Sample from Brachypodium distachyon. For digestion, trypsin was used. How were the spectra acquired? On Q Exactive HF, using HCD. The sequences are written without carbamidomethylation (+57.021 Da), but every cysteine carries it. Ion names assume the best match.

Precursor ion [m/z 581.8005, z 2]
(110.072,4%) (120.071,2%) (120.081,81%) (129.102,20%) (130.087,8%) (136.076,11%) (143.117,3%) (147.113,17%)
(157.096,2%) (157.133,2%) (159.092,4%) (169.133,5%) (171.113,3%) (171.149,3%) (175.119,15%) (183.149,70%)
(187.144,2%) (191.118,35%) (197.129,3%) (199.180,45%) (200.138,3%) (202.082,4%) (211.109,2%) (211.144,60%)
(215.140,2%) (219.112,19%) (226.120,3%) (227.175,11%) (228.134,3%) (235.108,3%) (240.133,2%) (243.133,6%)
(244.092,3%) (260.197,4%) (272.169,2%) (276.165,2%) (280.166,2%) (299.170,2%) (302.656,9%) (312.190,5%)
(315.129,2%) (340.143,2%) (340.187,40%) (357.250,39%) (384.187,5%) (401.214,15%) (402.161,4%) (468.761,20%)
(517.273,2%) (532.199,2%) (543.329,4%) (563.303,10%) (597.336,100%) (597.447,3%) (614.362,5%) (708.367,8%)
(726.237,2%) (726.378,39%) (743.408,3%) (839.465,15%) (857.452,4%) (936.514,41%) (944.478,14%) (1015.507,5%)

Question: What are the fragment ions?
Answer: y1 +K = 147.113; y2 +L = 260.197; y3 +P = 357.250; y4 +W = 543.329; y5 +A = 614.362; y6 +E = 743.408; y7 +N = 857.452; y8 +S = 944.478; b2 +FA = 219.112; y1-H2O = 129.102; y1-NH3 = 130.087; y5-NH3 = 597.336; y5-NH3++ = 299.170; y6-NH3 = 726.378; b5-NH3 = 532.199; a2 = 191.118; PL-CO internal = 183.149; SN internal = 202.082; PL internal = 211.144; NE internal = 244.092; NEA internal = 315.129; ASNE internal = 402.161; Imm-F = 120.081; Imm-W = 159.092

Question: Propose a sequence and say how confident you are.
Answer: FASNEAWPLK
Reliability: very strong